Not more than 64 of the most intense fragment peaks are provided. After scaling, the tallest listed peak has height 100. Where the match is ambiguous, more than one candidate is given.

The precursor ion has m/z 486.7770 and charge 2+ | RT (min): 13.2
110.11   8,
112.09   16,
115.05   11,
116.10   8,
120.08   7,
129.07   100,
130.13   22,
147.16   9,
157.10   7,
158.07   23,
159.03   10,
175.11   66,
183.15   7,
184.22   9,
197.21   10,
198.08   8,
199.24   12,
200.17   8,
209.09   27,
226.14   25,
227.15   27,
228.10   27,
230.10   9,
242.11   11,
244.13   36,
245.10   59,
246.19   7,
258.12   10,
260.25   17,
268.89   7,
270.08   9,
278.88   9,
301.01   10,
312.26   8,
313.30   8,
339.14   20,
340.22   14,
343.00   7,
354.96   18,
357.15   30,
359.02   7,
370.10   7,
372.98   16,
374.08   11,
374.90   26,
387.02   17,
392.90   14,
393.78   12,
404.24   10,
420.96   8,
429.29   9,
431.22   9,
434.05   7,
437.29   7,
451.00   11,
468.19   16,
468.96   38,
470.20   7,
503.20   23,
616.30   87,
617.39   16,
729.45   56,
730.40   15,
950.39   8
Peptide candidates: {"DKIIVNDR": "90%"}
Mass error: -0.6 ppm; Cleavages seen: 6 of 7
Matched peaks:
m/z 157.10: y1-H2O+
m/z 158.07: y1-NH3+
m/z 175.11: y1+
m/z 226.14: b2-H2O+
m/z 227.15: b2-NH3+
m/z 244.13: b2+
m/z 339.14: b3-H2O+
m/z 357.15: b3+
m/z 404.24: y3+
m/z 429.29: y7++
m/z 503.20: y4+
m/z 616.30: y5+
m/z 617.39: y5+ isotope
m/z 729.45: y6+
m/z 730.40: y6+ isotope

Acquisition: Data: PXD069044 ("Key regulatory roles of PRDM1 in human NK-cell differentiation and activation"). Source species: Homo sapiens. The sample: material: primary NK cells; treatment: feeder cell co-culture; time: 28 days. Proteolysis: trypsin. Data were collected with HCD fragmentation on Orbitrap Fusion Lumos. The fragment scans are low resolution (about ±0.5 m/z).